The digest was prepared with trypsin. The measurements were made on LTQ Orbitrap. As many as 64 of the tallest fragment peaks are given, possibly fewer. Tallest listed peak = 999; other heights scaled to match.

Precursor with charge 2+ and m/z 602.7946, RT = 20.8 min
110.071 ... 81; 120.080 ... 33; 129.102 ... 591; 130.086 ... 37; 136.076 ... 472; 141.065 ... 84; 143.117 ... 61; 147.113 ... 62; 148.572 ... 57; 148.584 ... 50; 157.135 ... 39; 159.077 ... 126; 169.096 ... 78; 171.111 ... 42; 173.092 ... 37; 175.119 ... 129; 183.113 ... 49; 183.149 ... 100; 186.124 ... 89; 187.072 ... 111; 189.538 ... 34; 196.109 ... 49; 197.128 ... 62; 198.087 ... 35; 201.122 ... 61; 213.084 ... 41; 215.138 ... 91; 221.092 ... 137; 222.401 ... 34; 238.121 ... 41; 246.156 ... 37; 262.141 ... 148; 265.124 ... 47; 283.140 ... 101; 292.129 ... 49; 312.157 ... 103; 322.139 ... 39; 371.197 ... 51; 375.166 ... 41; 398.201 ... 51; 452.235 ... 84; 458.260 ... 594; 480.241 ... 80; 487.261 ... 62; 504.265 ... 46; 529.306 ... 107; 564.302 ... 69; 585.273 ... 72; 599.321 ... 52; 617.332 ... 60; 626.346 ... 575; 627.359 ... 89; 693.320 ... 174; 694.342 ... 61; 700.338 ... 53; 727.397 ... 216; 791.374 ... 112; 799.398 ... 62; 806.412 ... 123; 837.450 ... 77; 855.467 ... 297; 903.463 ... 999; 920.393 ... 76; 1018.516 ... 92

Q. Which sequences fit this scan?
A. GEYGATPAPVDK (prob. 99%)

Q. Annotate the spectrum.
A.
y1+	147.113
y2+	262.141
y4+	458.260
y5+	529.306
y6+	626.346
y7+	727.397
y9+	855.467
y10+	1018.516
b2+	187.072
y1-H2O+	129.102
y1-NH3+	130.086
y9-H2O+	837.450
a2+	159.077
a3+	322.139
int. YGA	292.129
int. PVD	312.157
imm(Y)	136.076

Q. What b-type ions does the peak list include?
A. b2.

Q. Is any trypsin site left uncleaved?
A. Count: 0.